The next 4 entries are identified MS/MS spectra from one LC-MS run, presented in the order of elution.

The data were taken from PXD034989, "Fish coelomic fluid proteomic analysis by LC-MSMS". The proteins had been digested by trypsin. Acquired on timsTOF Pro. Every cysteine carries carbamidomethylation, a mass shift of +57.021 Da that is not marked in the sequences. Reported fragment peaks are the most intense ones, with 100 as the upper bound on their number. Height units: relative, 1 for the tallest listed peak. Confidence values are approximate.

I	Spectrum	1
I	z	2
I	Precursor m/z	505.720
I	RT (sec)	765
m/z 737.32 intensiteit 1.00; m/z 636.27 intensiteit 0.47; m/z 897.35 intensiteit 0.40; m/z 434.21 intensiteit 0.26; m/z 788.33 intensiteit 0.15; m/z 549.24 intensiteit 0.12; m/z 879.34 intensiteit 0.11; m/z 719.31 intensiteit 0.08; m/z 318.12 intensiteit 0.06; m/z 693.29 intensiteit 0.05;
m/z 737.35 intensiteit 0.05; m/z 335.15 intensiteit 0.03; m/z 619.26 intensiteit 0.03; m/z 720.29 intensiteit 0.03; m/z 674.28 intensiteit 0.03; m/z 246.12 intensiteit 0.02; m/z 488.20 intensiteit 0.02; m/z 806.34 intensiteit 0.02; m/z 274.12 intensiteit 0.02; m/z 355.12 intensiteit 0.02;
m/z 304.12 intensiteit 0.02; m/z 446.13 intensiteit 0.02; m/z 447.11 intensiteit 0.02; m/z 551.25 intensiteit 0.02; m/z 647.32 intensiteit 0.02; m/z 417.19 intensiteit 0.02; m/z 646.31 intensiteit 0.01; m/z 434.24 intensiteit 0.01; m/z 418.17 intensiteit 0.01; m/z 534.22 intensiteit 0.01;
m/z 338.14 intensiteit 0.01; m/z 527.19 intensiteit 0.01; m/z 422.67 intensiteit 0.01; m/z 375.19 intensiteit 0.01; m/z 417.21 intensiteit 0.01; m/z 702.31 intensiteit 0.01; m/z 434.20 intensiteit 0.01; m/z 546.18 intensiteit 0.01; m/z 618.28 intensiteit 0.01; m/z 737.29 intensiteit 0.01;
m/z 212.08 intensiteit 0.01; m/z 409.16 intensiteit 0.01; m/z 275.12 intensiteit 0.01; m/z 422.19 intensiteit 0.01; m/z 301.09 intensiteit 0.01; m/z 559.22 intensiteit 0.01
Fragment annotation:
m/z 335.15: y_2
m/z 434.21: y_3
m/z 549.24: y_4
m/z 636.27: y_5
m/z 737.32: y_6
m/z 897.35: y_7
m/z 274.12: b_2
m/z 318.12: y_2-NH3
m/z 417.19: y_3-NH3
m/z 719.31: y_6-H2O
m/z 720.29: y_6-NH3
m/z 879.34: y_7-H2O
m/z 559.22: b_5-H2O
m/z 246.12: a_2
Peptide call: LCTSDVCR - 99%

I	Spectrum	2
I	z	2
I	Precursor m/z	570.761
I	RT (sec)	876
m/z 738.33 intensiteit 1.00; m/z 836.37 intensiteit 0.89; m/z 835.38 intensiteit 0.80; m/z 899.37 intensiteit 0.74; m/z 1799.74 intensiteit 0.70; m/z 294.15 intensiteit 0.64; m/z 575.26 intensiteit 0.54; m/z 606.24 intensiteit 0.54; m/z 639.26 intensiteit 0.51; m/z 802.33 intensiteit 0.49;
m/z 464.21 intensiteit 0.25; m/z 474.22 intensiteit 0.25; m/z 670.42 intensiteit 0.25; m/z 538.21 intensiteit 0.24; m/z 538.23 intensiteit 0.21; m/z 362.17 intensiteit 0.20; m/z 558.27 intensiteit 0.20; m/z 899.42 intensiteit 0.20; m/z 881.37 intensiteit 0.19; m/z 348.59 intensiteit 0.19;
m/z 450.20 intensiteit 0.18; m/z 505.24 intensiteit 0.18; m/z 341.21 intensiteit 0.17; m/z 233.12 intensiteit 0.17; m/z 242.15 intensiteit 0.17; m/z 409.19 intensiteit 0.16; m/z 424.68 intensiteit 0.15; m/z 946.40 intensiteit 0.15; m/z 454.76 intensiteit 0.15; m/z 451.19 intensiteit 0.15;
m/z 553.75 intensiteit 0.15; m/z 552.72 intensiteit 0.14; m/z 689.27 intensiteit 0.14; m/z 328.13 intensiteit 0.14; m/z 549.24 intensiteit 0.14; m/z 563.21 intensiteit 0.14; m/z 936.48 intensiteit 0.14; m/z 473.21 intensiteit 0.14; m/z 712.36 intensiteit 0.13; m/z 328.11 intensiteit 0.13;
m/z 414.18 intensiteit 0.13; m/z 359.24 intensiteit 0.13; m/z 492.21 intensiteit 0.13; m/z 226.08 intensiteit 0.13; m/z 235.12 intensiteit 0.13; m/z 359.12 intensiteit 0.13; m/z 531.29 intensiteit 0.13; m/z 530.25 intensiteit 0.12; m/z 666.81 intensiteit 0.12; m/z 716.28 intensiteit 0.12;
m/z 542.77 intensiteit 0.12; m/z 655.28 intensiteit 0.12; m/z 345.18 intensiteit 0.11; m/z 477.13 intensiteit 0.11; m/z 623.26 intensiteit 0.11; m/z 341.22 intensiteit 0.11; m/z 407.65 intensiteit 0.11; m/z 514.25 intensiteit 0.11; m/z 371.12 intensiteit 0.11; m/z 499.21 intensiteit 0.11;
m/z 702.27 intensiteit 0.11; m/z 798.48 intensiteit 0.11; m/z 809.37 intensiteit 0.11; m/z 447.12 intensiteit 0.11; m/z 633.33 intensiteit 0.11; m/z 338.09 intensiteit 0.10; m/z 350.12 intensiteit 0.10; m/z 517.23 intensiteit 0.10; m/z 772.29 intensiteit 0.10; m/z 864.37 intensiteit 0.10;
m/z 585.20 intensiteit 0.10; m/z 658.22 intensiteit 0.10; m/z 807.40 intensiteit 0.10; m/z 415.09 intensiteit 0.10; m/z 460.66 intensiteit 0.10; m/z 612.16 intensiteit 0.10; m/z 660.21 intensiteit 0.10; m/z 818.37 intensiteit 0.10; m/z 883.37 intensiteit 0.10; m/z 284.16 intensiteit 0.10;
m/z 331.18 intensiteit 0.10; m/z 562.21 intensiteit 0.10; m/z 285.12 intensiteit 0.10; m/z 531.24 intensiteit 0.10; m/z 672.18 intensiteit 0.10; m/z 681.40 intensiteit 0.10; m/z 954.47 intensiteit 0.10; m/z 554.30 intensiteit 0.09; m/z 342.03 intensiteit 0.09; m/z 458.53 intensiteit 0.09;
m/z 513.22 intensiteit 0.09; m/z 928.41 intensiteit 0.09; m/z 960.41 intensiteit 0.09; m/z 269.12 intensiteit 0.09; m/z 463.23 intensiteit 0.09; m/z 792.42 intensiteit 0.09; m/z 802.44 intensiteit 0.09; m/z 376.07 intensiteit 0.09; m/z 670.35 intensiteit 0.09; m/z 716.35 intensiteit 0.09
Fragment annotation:
m/z 294.15: y_2
m/z 538.21: y_4
m/z 639.26: y_5
m/z 802.33: y_6
m/z 899.37: y_7
m/z 450.20: y_7²⁺
m/z 242.15: b_2
m/z 474.22: y_4-CH4SO
m/z 575.26: y_5-CH4SO
m/z 738.33: y_6-CH4SO
m/z 835.38: y_7-CH4SO
m/z 881.37: y_7-H2O
Peptide call: LQPYTEDM[+15.9949]K - 98%

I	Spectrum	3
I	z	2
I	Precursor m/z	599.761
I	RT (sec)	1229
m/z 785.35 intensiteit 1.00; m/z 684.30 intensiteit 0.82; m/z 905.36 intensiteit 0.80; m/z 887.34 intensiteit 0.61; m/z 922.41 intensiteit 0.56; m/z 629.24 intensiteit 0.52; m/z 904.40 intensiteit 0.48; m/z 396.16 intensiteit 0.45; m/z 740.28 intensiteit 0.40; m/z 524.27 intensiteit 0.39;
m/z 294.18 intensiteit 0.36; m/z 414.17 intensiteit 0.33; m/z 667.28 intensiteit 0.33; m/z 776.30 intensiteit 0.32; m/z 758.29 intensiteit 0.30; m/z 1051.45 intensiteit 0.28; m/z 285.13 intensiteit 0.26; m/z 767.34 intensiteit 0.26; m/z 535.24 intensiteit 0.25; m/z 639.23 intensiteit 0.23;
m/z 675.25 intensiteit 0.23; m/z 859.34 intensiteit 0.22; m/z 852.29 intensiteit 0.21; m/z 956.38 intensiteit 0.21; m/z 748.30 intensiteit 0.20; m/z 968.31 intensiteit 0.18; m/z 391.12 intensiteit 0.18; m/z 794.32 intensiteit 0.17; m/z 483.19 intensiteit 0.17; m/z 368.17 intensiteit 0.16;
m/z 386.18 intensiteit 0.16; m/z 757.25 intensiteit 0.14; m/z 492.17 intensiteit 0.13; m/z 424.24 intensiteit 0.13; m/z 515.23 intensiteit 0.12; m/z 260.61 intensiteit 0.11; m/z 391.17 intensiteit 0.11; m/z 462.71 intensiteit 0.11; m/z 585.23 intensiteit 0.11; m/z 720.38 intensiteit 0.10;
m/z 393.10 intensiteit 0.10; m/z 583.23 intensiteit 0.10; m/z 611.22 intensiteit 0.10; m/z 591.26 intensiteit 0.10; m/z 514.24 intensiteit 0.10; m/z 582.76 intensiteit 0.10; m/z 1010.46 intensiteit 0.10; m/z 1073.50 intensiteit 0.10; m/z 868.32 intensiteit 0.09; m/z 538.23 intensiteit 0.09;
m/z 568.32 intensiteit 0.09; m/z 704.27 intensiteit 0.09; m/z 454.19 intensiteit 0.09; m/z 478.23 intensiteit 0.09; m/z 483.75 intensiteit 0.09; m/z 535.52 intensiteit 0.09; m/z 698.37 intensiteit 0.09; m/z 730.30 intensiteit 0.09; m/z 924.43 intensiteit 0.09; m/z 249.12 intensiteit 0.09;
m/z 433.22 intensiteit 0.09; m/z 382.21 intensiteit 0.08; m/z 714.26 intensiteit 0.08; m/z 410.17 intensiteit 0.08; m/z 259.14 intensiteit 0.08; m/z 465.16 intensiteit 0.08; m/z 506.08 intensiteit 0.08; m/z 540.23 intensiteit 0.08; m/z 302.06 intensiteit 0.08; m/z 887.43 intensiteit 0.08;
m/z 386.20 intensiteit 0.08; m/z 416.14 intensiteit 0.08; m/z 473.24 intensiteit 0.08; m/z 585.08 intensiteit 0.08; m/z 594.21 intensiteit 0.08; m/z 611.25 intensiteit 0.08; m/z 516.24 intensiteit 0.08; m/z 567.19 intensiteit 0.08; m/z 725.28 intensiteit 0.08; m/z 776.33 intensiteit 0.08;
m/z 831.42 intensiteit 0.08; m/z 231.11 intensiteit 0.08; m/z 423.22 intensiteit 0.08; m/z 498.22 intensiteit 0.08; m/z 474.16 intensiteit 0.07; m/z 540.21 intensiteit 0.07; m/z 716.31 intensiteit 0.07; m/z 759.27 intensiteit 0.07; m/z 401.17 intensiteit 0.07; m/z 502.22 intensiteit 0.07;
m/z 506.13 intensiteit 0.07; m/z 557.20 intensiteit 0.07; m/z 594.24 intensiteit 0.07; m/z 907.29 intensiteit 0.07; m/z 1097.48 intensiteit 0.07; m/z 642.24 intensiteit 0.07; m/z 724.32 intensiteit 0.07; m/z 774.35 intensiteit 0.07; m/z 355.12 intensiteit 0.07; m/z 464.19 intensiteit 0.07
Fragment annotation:
m/z 294.18: y_2
m/z 423.22: y_3
m/z 524.27: y_4
m/z 684.30: y_5
m/z 785.35: y_6
m/z 922.41: y_7
m/z 535.24: y_8²⁺
m/z 414.17: b_3
m/z 515.23: b_4
m/z 675.25: b_5
m/z 776.30: b_6
m/z 667.28: y_5-NH3
m/z 767.34: y_6-H2O
m/z 904.40: y_7-H2O
m/z 905.36: y_7-NH3
m/z 1051.45: y_8-H2O
m/z 396.16: b_3-H2O
m/z 758.29: b_6-H2O
m/z 887.34: b_7-H2O
m/z 249.12: a_2
m/z 386.18: a_3
m/z 748.30: a_6
m/z 285.13: internal FH
m/z 391.12: internal CTE
m/z 492.17: internal TCTE
Peptide call: EFHTCTEFK - 99%

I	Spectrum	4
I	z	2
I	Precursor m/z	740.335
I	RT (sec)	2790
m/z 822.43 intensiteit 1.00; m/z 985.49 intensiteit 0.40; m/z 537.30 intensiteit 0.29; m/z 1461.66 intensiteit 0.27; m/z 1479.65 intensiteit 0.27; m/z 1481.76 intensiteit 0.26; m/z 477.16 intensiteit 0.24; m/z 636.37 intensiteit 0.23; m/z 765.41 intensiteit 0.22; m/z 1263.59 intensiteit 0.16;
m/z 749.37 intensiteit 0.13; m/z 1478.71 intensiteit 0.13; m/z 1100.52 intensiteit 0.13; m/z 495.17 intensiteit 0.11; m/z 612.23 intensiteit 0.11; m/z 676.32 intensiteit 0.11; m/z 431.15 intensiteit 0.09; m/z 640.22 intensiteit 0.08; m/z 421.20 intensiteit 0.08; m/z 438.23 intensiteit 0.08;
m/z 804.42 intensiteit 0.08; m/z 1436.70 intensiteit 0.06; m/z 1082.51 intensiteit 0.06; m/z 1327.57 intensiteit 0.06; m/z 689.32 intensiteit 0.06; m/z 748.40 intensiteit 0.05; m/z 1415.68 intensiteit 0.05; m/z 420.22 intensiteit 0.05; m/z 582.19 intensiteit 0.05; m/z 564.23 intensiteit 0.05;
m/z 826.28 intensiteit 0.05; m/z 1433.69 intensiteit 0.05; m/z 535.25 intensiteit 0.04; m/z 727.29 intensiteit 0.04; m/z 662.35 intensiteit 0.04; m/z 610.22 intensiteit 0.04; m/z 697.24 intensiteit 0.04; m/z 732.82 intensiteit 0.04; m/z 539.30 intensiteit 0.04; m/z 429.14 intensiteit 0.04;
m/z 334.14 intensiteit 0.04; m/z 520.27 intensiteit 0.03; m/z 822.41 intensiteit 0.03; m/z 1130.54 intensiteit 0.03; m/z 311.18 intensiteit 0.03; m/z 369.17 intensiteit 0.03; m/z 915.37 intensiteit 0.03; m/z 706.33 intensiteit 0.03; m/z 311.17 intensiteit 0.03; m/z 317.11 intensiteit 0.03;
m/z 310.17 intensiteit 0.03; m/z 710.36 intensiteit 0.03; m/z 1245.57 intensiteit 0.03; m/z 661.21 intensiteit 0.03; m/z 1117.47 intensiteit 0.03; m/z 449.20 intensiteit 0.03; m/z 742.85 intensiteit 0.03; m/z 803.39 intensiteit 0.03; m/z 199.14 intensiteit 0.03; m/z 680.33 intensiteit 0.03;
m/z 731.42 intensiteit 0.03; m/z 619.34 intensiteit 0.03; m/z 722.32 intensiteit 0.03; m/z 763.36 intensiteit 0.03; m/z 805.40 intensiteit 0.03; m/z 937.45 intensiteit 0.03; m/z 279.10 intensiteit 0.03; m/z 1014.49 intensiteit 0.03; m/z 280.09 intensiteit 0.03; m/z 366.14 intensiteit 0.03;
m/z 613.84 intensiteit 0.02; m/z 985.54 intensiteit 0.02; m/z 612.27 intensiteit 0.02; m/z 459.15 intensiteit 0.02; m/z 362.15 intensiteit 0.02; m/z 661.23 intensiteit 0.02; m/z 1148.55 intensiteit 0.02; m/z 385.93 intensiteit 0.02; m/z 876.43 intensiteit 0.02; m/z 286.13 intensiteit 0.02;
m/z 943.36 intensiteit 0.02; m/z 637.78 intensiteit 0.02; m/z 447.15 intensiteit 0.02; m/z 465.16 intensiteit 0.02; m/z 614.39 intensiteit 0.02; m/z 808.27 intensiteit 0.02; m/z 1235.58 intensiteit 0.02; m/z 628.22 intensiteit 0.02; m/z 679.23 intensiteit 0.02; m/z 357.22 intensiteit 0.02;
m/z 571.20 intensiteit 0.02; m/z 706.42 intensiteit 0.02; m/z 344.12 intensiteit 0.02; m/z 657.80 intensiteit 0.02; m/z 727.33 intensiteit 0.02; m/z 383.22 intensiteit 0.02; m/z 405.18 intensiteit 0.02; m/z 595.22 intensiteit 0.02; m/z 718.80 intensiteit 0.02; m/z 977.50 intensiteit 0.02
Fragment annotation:
m/z 310.17: y_2
m/z 438.23: y_3
m/z 537.30: y_4
m/z 636.37: y_5
m/z 765.41: y_6
m/z 822.43: y_7
m/z 985.49: y_8
m/z 1100.52: y_9
m/z 1263.59: y_10
m/z 495.17: b_4
m/z 943.36: b_8
m/z 420.22: y_3-H2O
m/z 421.20: y_3-NH3
m/z 520.27: y_4-NH3
m/z 619.34: y_5-NH3
m/z 748.40: y_6-NH3
m/z 804.42: y_7-H2O
m/z 805.40: y_7-NH3
m/z 1082.51: y_9-H2O
m/z 1245.57: y_10-H2O
m/z 477.16: b_4-H2O
m/z 640.22: b_5-H2O
m/z 697.24: b_6-H2O
m/z 826.28: b_7-H2O
m/z 915.37: a_8
m/z 1479.65: precursor
m/z 279.10: internal YD
m/z 449.20: internal YGEV
m/z 465.16: internal DYGE
Peptide call: ESYDYGEVVQYK - 99%